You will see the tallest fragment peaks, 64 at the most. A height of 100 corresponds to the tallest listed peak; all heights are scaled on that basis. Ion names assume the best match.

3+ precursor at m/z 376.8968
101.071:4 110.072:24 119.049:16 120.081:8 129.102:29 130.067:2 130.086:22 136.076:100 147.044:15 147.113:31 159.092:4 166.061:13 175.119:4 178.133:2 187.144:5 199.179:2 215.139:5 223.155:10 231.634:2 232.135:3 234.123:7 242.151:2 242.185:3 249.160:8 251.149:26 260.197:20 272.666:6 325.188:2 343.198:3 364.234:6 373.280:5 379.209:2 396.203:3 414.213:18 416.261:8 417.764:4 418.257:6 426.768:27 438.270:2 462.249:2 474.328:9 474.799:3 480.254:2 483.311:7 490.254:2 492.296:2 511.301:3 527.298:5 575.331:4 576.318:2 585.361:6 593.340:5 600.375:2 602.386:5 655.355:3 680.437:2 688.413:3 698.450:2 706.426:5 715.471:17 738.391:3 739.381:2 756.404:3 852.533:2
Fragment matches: immonium Y 136.076; y1 147.113; y1-H2O 129.102; y7²⁺ 426.768; int(IH) 251.149; immonium H 110.072; y1-NH3 130.086; y2 260.197; b3 414.213; y6 715.471; int(IH-CO) 223.155; y4 474.328; a2 249.160; y8²⁺ 483.311; y5-NH3 585.361; y7-NH3²⁺ 418.257; int(IHL) 364.234; int(TL) 215.139; y3 373.280; y5 602.386; y3²⁺ 187.144; b4 527.298; y7-H2O²⁺ 417.764; immonium Q 101.071; y2-H2O 242.185; int(LQT) 343.198; b6 756.404; b6-H2O 738.391; b5 655.355; b3-H2O 396.203; y8-NH3²⁺ 474.799; int(LQT-H2O) 325.188; int(HLQ) 379.209; int(IHLQ) 492.296; int(LQ) 242.151; y6-NH3 698.450; int(HLQT) 480.254; b6-NH3 739.381; y7 852.533
Rank 1: YIHLQTLLK - high, 99%
Mods: none
Chemical formula: C54H89N13O13
Calculated monoisotopic mass: 1127.6703 Da
Error: -1.5 ppm
Intensity explained: 78%
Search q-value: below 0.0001
Protein match: Tyrosine-protein kinase Mer (Mertk, Q60805)
Taxon: Mus musculus
Order not shown by the fragments: none

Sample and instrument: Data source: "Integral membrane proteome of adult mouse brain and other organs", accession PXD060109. Source organism: Mus musculus. Sample conditions: genotype: wild type; material: spleen; extract: integral membrane fraction (carbonate-extracted); time: adult. Enzyme: trypsin.